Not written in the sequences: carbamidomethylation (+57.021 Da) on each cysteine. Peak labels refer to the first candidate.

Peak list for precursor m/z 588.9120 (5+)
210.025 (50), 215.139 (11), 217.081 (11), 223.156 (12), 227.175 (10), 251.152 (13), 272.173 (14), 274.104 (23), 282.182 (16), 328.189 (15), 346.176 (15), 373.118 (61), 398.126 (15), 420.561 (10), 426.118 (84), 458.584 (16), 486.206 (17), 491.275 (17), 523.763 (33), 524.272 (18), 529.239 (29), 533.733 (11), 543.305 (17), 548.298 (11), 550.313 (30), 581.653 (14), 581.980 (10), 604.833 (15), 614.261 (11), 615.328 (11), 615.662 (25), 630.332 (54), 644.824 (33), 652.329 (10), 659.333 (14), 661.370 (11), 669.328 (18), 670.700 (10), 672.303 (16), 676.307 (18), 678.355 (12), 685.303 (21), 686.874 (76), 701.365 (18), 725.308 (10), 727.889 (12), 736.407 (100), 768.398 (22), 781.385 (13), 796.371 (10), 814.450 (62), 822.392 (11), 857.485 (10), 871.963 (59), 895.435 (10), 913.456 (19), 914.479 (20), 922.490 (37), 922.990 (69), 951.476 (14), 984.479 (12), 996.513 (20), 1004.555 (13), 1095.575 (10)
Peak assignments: {"272.17": "y2 +PR", "550.31": "y9²⁺", "630.33": "y10²⁺ +C", "420.56": "y10³⁺", "686.87": "y11²⁺ +L", "736.41": "y12²⁺ +V", "491.28": "y12³⁺", "814.45": "y14²⁺ +GV", "543.31": "y14³⁺", "871.96": "y15²⁺ +D", "581.65": "y15³⁺", "922.49": "y16²⁺ +T", "615.33": "y16³⁺", "672.30": "b6", "913.46": "b9 +LGA", "984.48": "b10 +A", "678.36": "y11-NH3²⁺", "727.89": "y12-NH3²⁺", "282.18": "b3-H2O", "895.44": "b9-H2O", "215.14": "internal LT", "217.08": "internal TD", "223.16": "internal HL-CO", "251.15": "internal HL", "274.10": "internal TDG", "373.12": "internal PCD", "486.21": "internal LPCD", "614.26": "internal PCDLGA", "922.99": "y16²⁺+i"}
Plausible peptides:
- VSLPCDLGAALTDGVVLCHLANHVRPR (90%)
Modified residues: only the fixed ones | Share of listed intensity explained: 55% | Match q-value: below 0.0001 | Source protein: DISP complex protein LRCH3 (LRCH3, Q96II8) | Protein positions: 672-698 | Residues whose order the peaks leave open: V1-D6, L7-A9, G14-V15, H19-R25, P26-R27

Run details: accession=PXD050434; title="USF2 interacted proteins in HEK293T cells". The sample was obtained from Homo sapiens. Proteins were proteolysed with trypsin. The mass spectrometer used was Orbitrap Exploris 240, with HCD as the fragmentation method.